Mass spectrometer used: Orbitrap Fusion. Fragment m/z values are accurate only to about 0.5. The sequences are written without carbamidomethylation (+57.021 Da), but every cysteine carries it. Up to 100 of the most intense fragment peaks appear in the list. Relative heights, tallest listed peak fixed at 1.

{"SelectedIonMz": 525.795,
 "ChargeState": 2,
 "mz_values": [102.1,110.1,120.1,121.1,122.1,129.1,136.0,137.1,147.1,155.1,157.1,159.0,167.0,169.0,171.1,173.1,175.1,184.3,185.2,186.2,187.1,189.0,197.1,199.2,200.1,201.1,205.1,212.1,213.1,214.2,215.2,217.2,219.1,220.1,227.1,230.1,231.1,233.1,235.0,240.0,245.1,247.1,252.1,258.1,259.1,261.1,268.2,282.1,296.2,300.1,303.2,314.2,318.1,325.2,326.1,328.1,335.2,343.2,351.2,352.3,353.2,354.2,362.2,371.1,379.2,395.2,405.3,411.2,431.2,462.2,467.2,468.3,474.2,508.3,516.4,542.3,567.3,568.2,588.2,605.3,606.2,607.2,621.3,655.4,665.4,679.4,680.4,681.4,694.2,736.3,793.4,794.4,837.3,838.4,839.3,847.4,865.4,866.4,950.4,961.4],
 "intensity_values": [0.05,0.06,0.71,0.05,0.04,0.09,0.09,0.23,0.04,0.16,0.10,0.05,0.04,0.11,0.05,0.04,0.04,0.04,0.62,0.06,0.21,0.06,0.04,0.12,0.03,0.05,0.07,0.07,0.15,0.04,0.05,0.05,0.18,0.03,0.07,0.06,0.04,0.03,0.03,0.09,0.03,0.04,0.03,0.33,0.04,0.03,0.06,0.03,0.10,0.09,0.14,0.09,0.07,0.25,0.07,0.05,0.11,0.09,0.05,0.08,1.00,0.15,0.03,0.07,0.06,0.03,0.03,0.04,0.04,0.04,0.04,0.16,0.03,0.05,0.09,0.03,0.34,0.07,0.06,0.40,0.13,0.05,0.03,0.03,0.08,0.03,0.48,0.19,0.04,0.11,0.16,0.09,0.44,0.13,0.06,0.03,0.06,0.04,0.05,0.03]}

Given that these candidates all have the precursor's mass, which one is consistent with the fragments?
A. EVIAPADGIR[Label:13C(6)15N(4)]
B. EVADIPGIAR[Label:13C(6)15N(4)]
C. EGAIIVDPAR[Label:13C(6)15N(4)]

C (EGAIIVDPAR[Label:13C(6)15N(4)]). Ion matches (b and y): 2 for A, 3 for B and 10 for C.

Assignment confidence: 0.99
Assignments: y3 353.2; y1 185.2; y6 680.4; y5 567.3; b3 258.1; b2 187.1; y6 iso1 681.4; y4 468.3; y7 793.4; y3 iso1 354.2; y3-H2O 335.2; b2-H2O 169.0; b3-H2O 240.0; a4 343.2; y7 iso1 794.4; b4 371.1; y5 iso1 568.2; a3 230.1; a1 102.1; a2 159.0